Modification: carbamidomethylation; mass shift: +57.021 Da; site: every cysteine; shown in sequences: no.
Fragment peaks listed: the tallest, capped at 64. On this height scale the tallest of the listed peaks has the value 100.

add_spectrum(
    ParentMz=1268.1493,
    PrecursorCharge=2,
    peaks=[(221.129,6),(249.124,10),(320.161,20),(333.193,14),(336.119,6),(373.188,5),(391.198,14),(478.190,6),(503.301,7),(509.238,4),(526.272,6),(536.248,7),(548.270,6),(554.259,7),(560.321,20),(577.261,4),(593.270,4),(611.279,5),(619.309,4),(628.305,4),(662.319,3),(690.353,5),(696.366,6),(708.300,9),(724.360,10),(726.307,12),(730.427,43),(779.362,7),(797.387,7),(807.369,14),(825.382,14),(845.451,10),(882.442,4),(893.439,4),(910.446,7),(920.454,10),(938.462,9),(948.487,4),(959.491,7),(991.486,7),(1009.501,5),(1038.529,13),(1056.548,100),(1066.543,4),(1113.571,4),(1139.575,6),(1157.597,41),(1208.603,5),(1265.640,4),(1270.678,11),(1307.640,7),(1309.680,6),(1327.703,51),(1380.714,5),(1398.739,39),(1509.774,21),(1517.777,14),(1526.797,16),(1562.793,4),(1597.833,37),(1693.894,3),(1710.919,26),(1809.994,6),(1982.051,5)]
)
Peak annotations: 333.193 y2 +WK | 503.301 y4 +GI | 560.321 y5 +G | 730.427 y7 +GL | 845.451 y8 +D | 959.491 y9 +N | 1056.548 y10 +P | 1157.597 y11 +T | 1270.678 y12 +L | 1327.703 y13 +G | 1398.739 y14 +A | 1526.797 y15 +Q | 1597.833 y16 +A | 1710.919 y17 +L | 1809.994 y18 +V | 1982.051 y20 +GD | 249.124 b2 +TF | 320.161 b3 +A | 391.198 b4 +A | 554.259 b5 +Y | 611.279 b6 +G | 726.307 b7 +D | 825.382 b8 +V | 938.462 b9 +L | 1009.501 b10 +A | 1208.603 b12 +QA | 1038.529 y10-H2O | 1139.575 y11-H2O | 1309.680 y13-H2O | 1509.774 y15-NH3 | 1693.894 y17-NH3 | 373.188 b4-H2O | 536.248 b5-H2O | 593.270 b6-H2O | 708.300 b7-H2O | 807.369 b8-H2O | 920.454 b9-H2O | 991.486 b10-H2O | 221.129 a2 | 797.387 a8 | 336.119 int YGD
Proposed peptides:
- TFAAYGDVLAQAGLTPNDGLGGIWK: 0.99
Calculated mass: 2534.2805 Da | Matched intensity: 84% | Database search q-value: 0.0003 | Source protein: Isocitrate dehydrogenase [NADP] (icd2, A0ABY3ZAJ5) | Species: Streptomyces rimosus | Precursor neutral mass: 2534.284 Da | Order taken from the database: T1-F2, G19-L20, G22-I23, W24-K25

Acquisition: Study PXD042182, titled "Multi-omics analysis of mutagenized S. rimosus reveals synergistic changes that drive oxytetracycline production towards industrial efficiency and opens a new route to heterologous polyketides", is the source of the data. Species sampled: Streptomyces rimosus subsp. rimosus. Experimental condition: material: cells. Peptides were produced with trypsin as the protease. Run on Q Exactive HF. These are deconvoluted peaks, so an ion of higher charge, the precursor included, can appear at its 1+ m/z.